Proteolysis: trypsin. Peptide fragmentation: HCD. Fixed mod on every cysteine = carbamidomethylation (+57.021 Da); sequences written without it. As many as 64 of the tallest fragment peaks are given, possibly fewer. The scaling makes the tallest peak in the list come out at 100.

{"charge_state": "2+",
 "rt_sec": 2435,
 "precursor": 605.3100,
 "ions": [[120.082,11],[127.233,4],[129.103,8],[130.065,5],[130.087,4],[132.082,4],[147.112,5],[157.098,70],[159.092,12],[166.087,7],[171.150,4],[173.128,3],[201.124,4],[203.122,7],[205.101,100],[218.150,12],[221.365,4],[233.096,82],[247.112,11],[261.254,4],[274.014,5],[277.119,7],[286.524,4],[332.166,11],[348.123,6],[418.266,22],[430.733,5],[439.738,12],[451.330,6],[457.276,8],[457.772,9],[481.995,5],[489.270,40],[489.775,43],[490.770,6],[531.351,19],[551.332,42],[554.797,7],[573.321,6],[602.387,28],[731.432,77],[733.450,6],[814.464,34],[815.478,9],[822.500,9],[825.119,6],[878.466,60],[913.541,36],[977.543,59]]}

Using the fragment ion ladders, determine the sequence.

The precursor, m/z 605.3100 with charge state 2+, has neutral mass 1208.605 Da.

Here is the y series, read from the C-terminus and starting from water plus a proton (19.018):
y1 147.112: +128.094 = K
y2 218.150: +71.038 = A
y4 418.266: +200.116 = tentatively L/I + S, or T + V, order unknown
y5 531.351: +113.085 = L/I
y6 602.387: +71.036 = A
y7 731.432: +129.045 = E
y8 878.466: +147.034 = M(+15.99)
y9 977.543: +99.077 = V
Delta (MH+ - last y): 232.07 = tentatively M + T, order unknown

Here is the b series, read from the N-terminus and starting from a proton (1.007):
b2 233.096: +232.089 = tentatively M + T, order unknown
b3 332.166: +99.070 = V

Sequence with mass gaps: [232.089]VM[+15.9949]EAL[200.116]AK. Each L may be isoleucine.

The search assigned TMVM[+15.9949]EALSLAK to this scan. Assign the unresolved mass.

232.089 Da is TM, whose residues add up to 232.088.
200.116 Da is SL, whose residues add up to 200.116.
The whole peptide comes to 1208.614 Da, against 1208.605 measured.

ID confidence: high, 90%
Annotated peaks:
* 147.112 = y1
* 218.150 = y2
* 418.266 = y4
* 531.351 = y5
* 602.387 = y6
* 731.432 = y7
* 878.466 = y8
* 439.738 = y8²⁺
* 977.543 = y9
* 489.270 = y9²⁺
* 554.797 = y10²⁺
* 233.096 = b2
* 332.166 = b3
* 129.103 = y1-H2O
* 130.087 = y1-NH3
* 201.124 = y2-NH3
* 814.464 = y8-CH4SO
* 430.733 = y8-H2O²⁺
* 913.541 = y9-CH4SO
* 205.101 = a2
* 247.112 = internal VM[+15.9949]
* 348.123 = internal M[+15.9949]EA
* 489.775 = y9²⁺ 13C